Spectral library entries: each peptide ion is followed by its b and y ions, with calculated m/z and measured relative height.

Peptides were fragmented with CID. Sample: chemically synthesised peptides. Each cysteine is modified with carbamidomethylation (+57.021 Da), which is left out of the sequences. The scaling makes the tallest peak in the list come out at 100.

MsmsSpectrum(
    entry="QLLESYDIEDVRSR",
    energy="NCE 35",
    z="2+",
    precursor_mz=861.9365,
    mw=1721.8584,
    data=[(262.151, 2, "y2"), (355.234, 3, "b3"), (418.252, 7, "y3"), (437.741, 23, "y7^2+"), (484.277, 4, "b4"), (495.254, 5, "y8^2+"), (517.320, 100, "y4"), (571.309, 5, "b5"), (620.302, 36, "y10^2+"), (632.347, 25, "y5"), (684.823, 6, "y11^2+"), (731.365, 5, "b12^2+"), (734.372, 3, "b6"), (741.365, 14, "y12^2+"), (761.390, 7, "y6"), (774.881, 2, "b13^2+"), (797.907, 13, "y13^2+"), (849.399, 18, "b7"), (874.474, 70, "y7"), (962.483, 6, "b8"), (989.501, 6, "y8"), (1091.526, 6, "b9"), (1152.564, 2, "y9"), (1206.552, 26, "b10"), (1239.596, 10, "y10"), (1305.621, 2, "b11"), (1368.639, 2, "y11"), (1461.722, 4, "b12"), (1481.723, 3, "y12"), (1548.754, 3, "b13")]
)

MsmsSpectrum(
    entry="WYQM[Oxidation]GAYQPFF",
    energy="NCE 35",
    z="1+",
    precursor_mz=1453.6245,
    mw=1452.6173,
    data=[(410.207, 1, "y3"), (478.208, 2, "b3"), (538.266, 3, "y4"), (625.244, 3, "b4"), (682.265, 2, "b5"), (753.302, 13, "b6"), (829.388, 2, "y7"), (916.366, 19, "b7"), (976.423, 5, "y8"), (1044.424, 100, "b8"), (1104.482, 6, "y9"), (1141.477, 3, "b9"), (1288.546, 22, "b10")]
)

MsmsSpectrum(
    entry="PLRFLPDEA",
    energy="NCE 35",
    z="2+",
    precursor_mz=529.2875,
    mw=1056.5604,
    data=[(219.098, 3, "y2"), (314.202, 2, "b5^2+"), (334.124, 2, "y3"), (362.729, 4, "b6^2+"), (367.245, 5, "b3"), (420.242, 30, "b7^2+"), (431.177, 62, "y4"), (484.764, 88, "b8^2+"), (514.314, 3, "b4"), (544.261, 2, "y5"), (627.398, 100, "b5"), (691.330, 2, "y6"), (724.450, 3, "b6"), (839.477, 20, "b7"), (847.431, 4, "y7"), (968.520, 3, "b8")]
)

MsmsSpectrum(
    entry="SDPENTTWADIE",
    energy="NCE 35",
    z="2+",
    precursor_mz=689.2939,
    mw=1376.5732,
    data=[(261.145, 15, "y2"), (300.119, 8, "b3"), (376.171, 12, "y3"), (429.162, 26, "b4"), (447.209, 44, "y4"), (543.205, 41, "b5"), (633.288, 69, "y5"), (644.252, 100, "b6"), (734.336, 76, "y6"), (745.300, 67, "b7"), (835.383, 30, "y7"), (931.379, 64, "b8"), (949.426, 13, "y8"), (1002.416, 27, "b9"), (1117.443, 35, "b10"), (1230.527, 38, "b11")]
)

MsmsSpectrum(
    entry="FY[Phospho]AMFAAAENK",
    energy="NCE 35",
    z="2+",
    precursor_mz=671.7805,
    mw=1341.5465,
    data=[(261.156, 14, "y2"), (302.158, 2, "y6^2+"), (375.693, 3, "y7^2+"), (390.198, 16, "y3"), (391.105, 67, "b2"), (441.213, 13, "y8^2+"), (461.235, 44, "y4"), (462.142, 68, "b3"), (476.731, 1, "y9^2+"), (532.273, 61, "y5"), (593.183, 51, "b4"), (598.246, 10, "y10^2+"), (603.310, 98, "y6"), (740.251, 34, "b5"), (750.378, 98, "y7"), (811.288, 36, "b6"), (881.419, 51, "y8"), (882.326, 42, "b7"), (952.456, 100, "y9"), (953.363, 41, "b8"), (1082.405, 20, "b9"), (1195.485, 15, "y10"), (1196.448, 25, "b10")]
)

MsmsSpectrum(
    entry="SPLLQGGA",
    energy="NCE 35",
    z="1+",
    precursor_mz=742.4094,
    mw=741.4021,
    data=[(298.176, 23, "b3"), (332.156, 26, "y4"), (411.260, 39, "b4"), (445.241, 26, "y5"), (539.319, 100, "b5"), (558.325, 10, "y6"), (596.340, 48, "b6"), (653.362, 27, "b7"), (655.377, 4, "y7")]
)

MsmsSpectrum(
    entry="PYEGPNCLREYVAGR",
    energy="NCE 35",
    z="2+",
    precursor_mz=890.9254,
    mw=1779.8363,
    data=[(303.178, 2, "y3"), (390.166, 2, "b3"), (402.246, 1, "y4"), (562.287, 2, "y9^2+"), (565.309, 12, "y5"), (658.283, 1, "b6"), (667.835, 4, "y11^2+"), (690.306, 2, "b11^2+"), (694.352, 7, "y6"), (696.346, 100, "y12^2+"), (760.867, 7, "y13^2+"), (803.870, 1, "b14^2+"), (842.399, 3, "y14^2+"), (850.453, 1, "y7"), (963.537, 1, "y8"), (1087.499, 3, "b9"), (1123.568, 1, "y9"), (1216.542, 8, "b10"), (1379.605, 2, "b11"), (1478.673, 2, "b12"), (1549.710, 1, "b13"), (1606.732, 5, "b14")]
)

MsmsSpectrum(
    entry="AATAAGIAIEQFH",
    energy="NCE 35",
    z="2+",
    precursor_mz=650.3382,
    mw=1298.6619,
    data=[(244.129, 2, "b3"), (303.145, 8, "y2"), (315.166, 4, "b4"), (386.203, 13, "b5"), (431.204, 21, "y3"), (443.225, 7, "b6"), (493.259, 2, "y9^2+"), (528.777, 10, "y10^2+"), (556.309, 36, "b7"), (560.246, 61, "y4"), (579.301, 17, "y11^2+"), (614.820, 5, "y12^2+"), (627.346, 39, "b8"), (673.330, 58, "y5"), (740.430, 38, "b9"), (744.367, 100, "y6"), (857.452, 22, "y7"), (869.473, 23, "b10"), (914.473, 71, "y8"), (985.510, 20, "y9"), (997.531, 9, "b11"), (1056.547, 6, "y10"), (1144.600, 8, "b12")]
)

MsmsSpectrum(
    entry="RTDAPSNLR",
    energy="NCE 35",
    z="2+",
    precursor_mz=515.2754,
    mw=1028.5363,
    data=[(175.119, 8, "y1"), (258.156, 4, "b2"), (271.140, 3, "b5^2+"), (288.203, 2, "y2"), (314.656, 2, "b6^2+"), (329.188, 5, "y6^2+"), (371.678, 1, "b7^2+"), (373.183, 58, "b3"), (386.701, 2, "y7^2+"), (402.246, 1, "y3"), (428.220, 4, "b8^2+"), (437.225, 6, "y8^2+"), (444.220, 28, "b4"), (489.278, 5, "y4"), (586.331, 29, "y5"), (628.305, 5, "b6"), (657.368, 100, "y6"), (742.348, 15, "b7"), (772.395, 7, "y7"), (855.432, 14, "b8"), (873.442, 18, "y8")]
)

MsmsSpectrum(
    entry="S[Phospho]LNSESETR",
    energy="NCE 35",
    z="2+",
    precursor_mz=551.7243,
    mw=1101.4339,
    data=[(175.119, 11, "y1"), (246.624, 1, "y4^2+"), (276.167, 35, "y2"), (281.090, 25, "b2"), (354.662, 2, "y6^2+"), (395.133, 23, "b3"), (405.209, 20, "y3"), (411.683, 14, "y7^2+"), (468.225, 4, "y8^2+"), (482.165, 20, "b4"), (492.241, 100, "y4"), (611.207, 23, "b5"), (621.284, 35, "y5"), (698.239, 7, "b6"), (708.316, 93, "y6"), (822.359, 60, "y7"), (827.282, 7, "b7"), (928.330, 6, "b8")]
)

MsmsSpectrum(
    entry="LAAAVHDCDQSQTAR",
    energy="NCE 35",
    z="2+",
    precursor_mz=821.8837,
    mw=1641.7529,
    data=[(256.166, 3, "b3"), (327.203, 7, "b4"), (339.682, 4, "b7^2+"), (347.204, 4, "y3"), (419.697, 3, "b8^2+"), (426.271, 6, "b5"), (475.262, 3, "y4"), (562.294, 9, "y5"), (563.330, 19, "b6"), (609.252, 62, "y10^2+"), (658.786, 22, "y11^2+"), (678.357, 13, "b7"), (690.353, 43, "y6"), (694.305, 22, "y12^2+"), (699.309, 2, "b13^2+"), (729.823, 42, "y13^2+"), (765.342, 8, "y14^2+"), (805.380, 14, "y7"), (838.388, 4, "b8"), (953.415, 29, "b9"), (965.411, 38, "y8"), (1080.438, 64, "y9"), (1081.473, 29, "b10"), (1168.505, 3, "b11"), (1217.496, 100, "y10"), (1296.564, 4, "b12"), (1316.565, 18, "y11"), (1387.602, 4, "y12"), (1397.611, 2, "b13"), (1458.639, 1, "y13"), (1468.649, 4, "b14")]
)

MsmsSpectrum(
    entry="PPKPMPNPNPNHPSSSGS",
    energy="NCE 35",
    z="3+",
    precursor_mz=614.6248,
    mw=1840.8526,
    data=[(323.208, 2, "b3"), (337.135, 2, "y4"), (381.702, 3, "b7^2+"), (430.228, 6, "b8^2+"), (435.191, 14, "y9^2+"), (487.250, 34, "b9^2+"), (492.212, 2, "y10^2+"), (521.220, 23, "y6"), (535.776, 3, "b10^2+"), (540.739, 37, "y11^2+"), (551.301, 6, "b5"), (592.798, 20, "b11^2+"), (597.760, 17, "y12^2+"), (646.287, 4, "y13^2+"), (648.354, 3, "b6"), (658.279, 3, "y7"), (661.327, 33, "b12^2+"), (709.854, 2, "b13^2+"), (711.807, 2, "y14^2+"), (753.370, 4, "b14^2+"), (760.333, 4, "y15^2+"), (762.397, 38, "b7"), (772.322, 5, "y8"), (796.886, 7, "b15^2+"), (824.381, 12, "y16^2+"), (840.402, 12, "b16^2+"), (859.449, 3, "b8"), (869.375, 100, "y9"), (872.907, 11, "y17^2+"), (973.492, 7, "b9"), (983.418, 2, "y10"), (1080.470, 7, "y11")]
)

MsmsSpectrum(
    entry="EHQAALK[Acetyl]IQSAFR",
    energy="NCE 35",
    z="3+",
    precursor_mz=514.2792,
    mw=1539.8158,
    data=[(175.119, 4, "y1"), (267.109, 2, "b2"), (304.661, 14, "y5^2+"), (322.187, 17, "y2"), (325.666, 2, "b6^2+"), (361.203, 25, "y6^2+"), (393.224, 22, "y3"), (395.167, 1, "b3"), (410.719, 100, "b7^2+"), (446.256, 27, "y7^2+"), (466.204, 3, "b4"), (467.261, 63, "b8^2+"), (480.257, 61, "y4"), (502.798, 78, "y8^2+"), (531.291, 24, "b9^2+"), (537.242, 9, "b5"), (538.317, 5, "y9^2+"), (573.835, 2, "y10^2+"), (574.807, 24, "b10^2+"), (608.315, 81, "y5"), (610.325, 16, "b11^2+"), (637.864, 2, "y11^2+"), (650.326, 17, "b6"), (683.859, 11, "b12^2+"), (721.399, 55, "y6"), (820.431, 30, "b7"), (891.505, 4, "y7"), (933.515, 9, "b8")]
)